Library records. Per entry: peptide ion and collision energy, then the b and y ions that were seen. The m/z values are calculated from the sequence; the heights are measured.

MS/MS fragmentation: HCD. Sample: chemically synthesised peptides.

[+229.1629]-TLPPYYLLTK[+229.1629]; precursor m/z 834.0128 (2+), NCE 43
BEGIN PEAKS
1) 1223.724: 80 <y8>
2) 1126.671: 50 <y7>
3) 1077.618: 10 <b7>
4) 1029.618: 30 <y6>
5) 964.534: 30 <b6>
6) 866.555: 70 <y5>
7) 801.471: 40 <b5>
8) 703.492: 120 <y4>
9) 612.365: 60 <y8++>
10) 590.407: 220 <y3>
11) 541.355: 30 <b3>
12) 477.323: 290 <y2>
13) 444.302: 480 <b2>
14) 376.276: 230 <y1>
15) 331.218: 999 <b1>
END PEAKS

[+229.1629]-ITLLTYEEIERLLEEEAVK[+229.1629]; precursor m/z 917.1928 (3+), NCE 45
BEGIN PEAKS
1) 1192.666: 300 <b8>
2) 1159.677: 130 <y8>
3) 1102.599: 60 <b16++>
4) 1063.624: 290 <b7>
5) 1046.593: 140 <y7>
6) 934.581: 150 <b6>
7) 933.509: 160 <y6>
8) 804.466: 120 <y5>
9) 795.951: 90 <b11++>
10) 771.518: 519 <b5>
11) 675.424: 200 <y4>
12) 670.470: 599 <b4>
13) 658.393: 120 <y9++>
14) 557.386: 769 <b3>
15) 546.381: 280 <y3>
16) 475.344: 270 <y2>
17) 444.302: 999 <b2>
18) 376.276: 939 <y1>
19) 343.254: 839 <b1>
END PEAKS

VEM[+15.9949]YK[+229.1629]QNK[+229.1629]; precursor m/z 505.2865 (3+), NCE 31
BEGIN PEAKS
1) 707.892: 180 <y7++>
2) 643.371: 749 <y6++>
3) 618.377: 639 <y3>
4) 569.853: 999 <y5++>
5) 512.770: 30 <b6++>
6) 490.319: 569 <y2>
7) 488.321: 869 <y4++>
8) 448.741: 90 <b5++>
9) 376.276: 450 <y1>
10) 376.154: 260 <b3>
11) 229.118: 370 <b2>
END PEAKS

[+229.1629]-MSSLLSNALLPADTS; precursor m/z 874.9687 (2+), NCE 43
BEGIN PEAKS
1) 1259.723: 20 <b10>
2) 1146.639: 130 <b9>
3) 1033.555: 490 <b8>
4) 962.518: 509 <b7>
5) 848.475: 330 <b6>
6) 761.443: 559 <b5>
7) 648.359: 999 <b4>
8) 603.298: 30 <y6>
9) 535.275: 490 <b3>
10) 490.214: 360 <y5>
11) 448.243: 150 <b2>
12) 393.162: 20 <y4>
13) 361.211: 180 <b1>
14) 322.124: 30 <y3>
15) 207.098: 100 <y2>
END PEAKS